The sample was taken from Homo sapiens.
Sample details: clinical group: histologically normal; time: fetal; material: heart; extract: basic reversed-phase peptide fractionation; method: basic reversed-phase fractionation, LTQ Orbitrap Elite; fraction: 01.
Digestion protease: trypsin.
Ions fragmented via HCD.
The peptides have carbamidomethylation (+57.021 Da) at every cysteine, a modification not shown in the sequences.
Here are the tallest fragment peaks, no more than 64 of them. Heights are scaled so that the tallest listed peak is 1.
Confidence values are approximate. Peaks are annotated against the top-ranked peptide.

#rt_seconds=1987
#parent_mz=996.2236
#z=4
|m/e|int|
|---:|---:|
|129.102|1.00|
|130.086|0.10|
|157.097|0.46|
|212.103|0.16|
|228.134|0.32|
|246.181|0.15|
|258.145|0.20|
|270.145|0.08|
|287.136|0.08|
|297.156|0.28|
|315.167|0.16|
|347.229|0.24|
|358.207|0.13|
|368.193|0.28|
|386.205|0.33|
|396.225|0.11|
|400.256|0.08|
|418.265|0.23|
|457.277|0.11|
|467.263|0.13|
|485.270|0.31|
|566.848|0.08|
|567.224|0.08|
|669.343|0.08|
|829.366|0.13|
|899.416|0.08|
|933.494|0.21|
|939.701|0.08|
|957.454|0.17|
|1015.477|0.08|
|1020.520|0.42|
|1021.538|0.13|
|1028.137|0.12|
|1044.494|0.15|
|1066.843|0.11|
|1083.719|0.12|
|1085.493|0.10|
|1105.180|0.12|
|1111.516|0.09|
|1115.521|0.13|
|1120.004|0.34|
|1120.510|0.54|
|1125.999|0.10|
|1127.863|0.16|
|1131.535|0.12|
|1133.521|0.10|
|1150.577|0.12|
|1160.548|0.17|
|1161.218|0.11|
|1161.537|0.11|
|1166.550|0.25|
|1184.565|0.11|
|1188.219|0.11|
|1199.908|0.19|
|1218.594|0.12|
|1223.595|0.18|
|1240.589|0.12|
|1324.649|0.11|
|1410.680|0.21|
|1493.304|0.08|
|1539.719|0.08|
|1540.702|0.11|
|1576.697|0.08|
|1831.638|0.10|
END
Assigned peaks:
129.102 → a2
130.086 → y1-NH3
157.097 → b2
228.134 → b3
246.181 → y2
258.145 → internal EK
297.156 → b4-H2O
315.167 → b4
347.229 → y3
358.207 → a5
368.193 → b5-H2O
386.205 → b5
400.256 → y4-H2O
418.265 → y4
457.277 → a6
467.263 → b6-H2O
485.270 → b6
899.416 → y25^3
933.494 → y9
1020.520 → y10
1120.004 → y21^2
1120.510 → y21^2 isotope
1131.535 → y11-H2O
1133.521 → y31^3
1166.550 → y32^3
1218.594 → y12-H2O
1240.589 → y23^2
1410.680 → y14
1539.719 → y15
Possible identities:
* GVASAVVSDEKQDESLKPSEEKEESSSESGTEEVATVK [90%]
PTMs: none; Chemical formula: C163H269N43O72; Monoisotopic mass: 3980.8710 Da; Mass error: -1.4 ppm; Share of listed intensity explained: 64%; Protein: Titin (TTN, Q8WZ42); Order taken from the database: G1-V2, S8-D13, E14-S15, L16-K17, P18-E23, S25-E28, G30-V34, V37-K38